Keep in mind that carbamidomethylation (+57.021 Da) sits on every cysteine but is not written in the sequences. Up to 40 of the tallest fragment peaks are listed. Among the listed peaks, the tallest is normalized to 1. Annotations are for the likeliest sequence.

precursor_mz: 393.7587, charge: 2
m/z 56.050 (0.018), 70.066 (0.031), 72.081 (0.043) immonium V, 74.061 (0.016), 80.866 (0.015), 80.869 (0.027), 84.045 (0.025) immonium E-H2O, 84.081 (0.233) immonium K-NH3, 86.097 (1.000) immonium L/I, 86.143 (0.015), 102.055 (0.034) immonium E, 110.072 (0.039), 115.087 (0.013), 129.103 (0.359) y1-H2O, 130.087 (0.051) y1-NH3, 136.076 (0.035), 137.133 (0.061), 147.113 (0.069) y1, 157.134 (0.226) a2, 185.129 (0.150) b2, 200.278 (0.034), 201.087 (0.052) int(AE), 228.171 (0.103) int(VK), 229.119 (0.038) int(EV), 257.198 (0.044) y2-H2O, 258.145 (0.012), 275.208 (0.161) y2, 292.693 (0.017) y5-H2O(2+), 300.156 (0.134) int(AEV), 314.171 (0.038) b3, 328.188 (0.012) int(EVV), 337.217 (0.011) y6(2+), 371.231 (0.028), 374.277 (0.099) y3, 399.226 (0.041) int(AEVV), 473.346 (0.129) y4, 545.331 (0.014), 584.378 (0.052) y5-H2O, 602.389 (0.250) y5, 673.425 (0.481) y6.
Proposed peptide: IAEVVKK (0.99)
Modifications: none
Error: +2.2 ppm
Matched intensity: 91%
Observed mass: 785.503 Da

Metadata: Proteins were digested with trypsin. Source instrument: Q Exactive.